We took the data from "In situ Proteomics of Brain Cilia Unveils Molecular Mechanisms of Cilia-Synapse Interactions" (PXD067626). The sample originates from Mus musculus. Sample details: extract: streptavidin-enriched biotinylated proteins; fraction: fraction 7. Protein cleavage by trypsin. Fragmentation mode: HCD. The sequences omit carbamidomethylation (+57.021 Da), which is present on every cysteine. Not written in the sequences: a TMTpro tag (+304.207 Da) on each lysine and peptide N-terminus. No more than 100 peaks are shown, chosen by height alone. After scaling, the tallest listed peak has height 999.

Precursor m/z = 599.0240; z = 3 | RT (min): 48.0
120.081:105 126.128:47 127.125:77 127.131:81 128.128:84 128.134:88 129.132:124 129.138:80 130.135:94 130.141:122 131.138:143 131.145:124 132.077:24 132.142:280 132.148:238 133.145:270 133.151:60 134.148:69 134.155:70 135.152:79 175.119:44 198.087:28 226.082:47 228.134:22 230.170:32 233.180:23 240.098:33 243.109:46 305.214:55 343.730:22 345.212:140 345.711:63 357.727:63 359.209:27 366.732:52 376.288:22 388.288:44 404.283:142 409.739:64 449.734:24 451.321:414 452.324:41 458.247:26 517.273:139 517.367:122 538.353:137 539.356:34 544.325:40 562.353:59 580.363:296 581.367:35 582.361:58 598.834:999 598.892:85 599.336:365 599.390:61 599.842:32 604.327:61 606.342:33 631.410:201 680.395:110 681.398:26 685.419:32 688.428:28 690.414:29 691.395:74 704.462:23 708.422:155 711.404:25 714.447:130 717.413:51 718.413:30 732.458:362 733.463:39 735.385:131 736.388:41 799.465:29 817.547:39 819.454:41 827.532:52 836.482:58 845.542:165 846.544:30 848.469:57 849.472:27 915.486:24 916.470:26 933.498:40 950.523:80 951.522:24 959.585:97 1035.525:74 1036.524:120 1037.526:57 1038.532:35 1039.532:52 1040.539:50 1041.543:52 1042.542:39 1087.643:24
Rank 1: VLNTLNQQEK
Confidence in the match: 0.99
PTMs: only the fixed ones | Molecular formula: C66[13C]14H137N17[15N]4O24 | Calculated monoisotopic mass: 1794.0496 Da | Intensity explained: 56% | Bond coverage: 9 of 9 | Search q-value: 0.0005 | Protein: Golgi-specific brefeldin A-resistance guanine nucleotide exchange factor 1 (Gbf1, Q6DFZ1) | Species: Mus musculus
Fragment matches: y1 +K 451.32 | y2 +E 580.36 | y3 +Q 708.42 | y4 +Q 836.48 | y5 +N 950.52 | b1 +V 404.28 | b2 +L 517.37 | b3 +N 631.41 | b4 +T 732.46 | b5 +L 845.54 | b6 +N 959.59 | b7 +Q 1087.64 | y2-H2O 562.35 | y3-H2O 690.41 | y3-NH3 691.40 | y4-NH3 819.45 | y4-H2O++ 409.74 | y5-NH3 933.50 | b4-H2O 714.45 | b5-H2O 827.53 | a1 376.29 | a4 704.46 | a5 817.55 | internal LN 228.13 | internal NQ 243.11 | cleaved tag 305.21 | tag reporter 126.13 | tag reporter 127.13 | tag reporter 127.13 | tag reporter 128.13 | tag reporter 128.13 | tag reporter 129.13 | tag reporter 129.14 | tag reporter 130.14 | tag reporter 130.14 | tag reporter 131.14 | tag reporter 131.15 | tag reporter 132.14 | tag reporter 132.15 | tag reporter 133.15 | tag reporter 133.15 | tag reporter 134.15 | tag reporter 134.16 | tag reporter 135.15 | y1 isotope 452.32 | y2 isotope 581.37 | b4 isotope 733.46 | b5 isotope 846.54 | y5 isotope 951.52